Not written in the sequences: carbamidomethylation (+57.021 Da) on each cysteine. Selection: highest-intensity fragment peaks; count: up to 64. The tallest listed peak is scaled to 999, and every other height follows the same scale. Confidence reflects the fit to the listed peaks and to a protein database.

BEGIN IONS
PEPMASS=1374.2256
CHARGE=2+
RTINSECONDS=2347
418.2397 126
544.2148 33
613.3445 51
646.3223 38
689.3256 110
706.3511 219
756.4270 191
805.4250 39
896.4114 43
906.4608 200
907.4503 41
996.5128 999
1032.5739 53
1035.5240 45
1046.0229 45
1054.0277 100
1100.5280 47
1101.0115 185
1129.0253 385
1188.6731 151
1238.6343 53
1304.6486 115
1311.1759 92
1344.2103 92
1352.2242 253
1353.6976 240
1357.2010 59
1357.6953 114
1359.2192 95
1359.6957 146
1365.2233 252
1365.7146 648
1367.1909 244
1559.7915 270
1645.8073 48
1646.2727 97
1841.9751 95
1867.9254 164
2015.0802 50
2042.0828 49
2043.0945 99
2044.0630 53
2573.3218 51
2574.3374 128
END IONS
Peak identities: y6-NH3 = 689.33; y6 = 706.35; b7 = 756.43; y7 = 805.43; y8 = 906.46; y18 2+ = 996.51; b9 = 1032.57; y19 2+ = 1054.03; b10 = 1188.67; y12 = 1304.65; prec-H2O 2+ = 1365.22; prec-NH3 2+ = 1365.71; b17 = 1841.98; b19 = 2042.08; b19 13C = 2043.09; b24 = 2573.32; b24 13C = 2574.34
ID: KVNVTVDYIRPASPATETVPAFSER
How sure: high, 90%
Alternative assignments: none
Mods: none | Theoretical neutral mass: 2746.4290 Da | Precursor error: +2.8 ppm | Cleavages seen: 9 of 24 | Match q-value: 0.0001 | Organism: Homo sapiens | Observed mass: 2746.437 Da | Order taken from the database: K1-V6, Y8-I9, P11-S13, P14-E17, P20-E24

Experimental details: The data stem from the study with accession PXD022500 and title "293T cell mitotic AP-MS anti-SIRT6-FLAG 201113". Sample species: Homo sapiens. The sample: strain: HEK293T; material: cells; treatment: paclitaxel (mitotic arrest); time: mitosis; medium: DMEM with 10% fetal bovine serum; extract: anti-FLAG immunoprecipitation, in-gel digest. The enzyme used for digestion was trypsin. Instrument used: Q Exactive HF. Fragmentation used: HCD.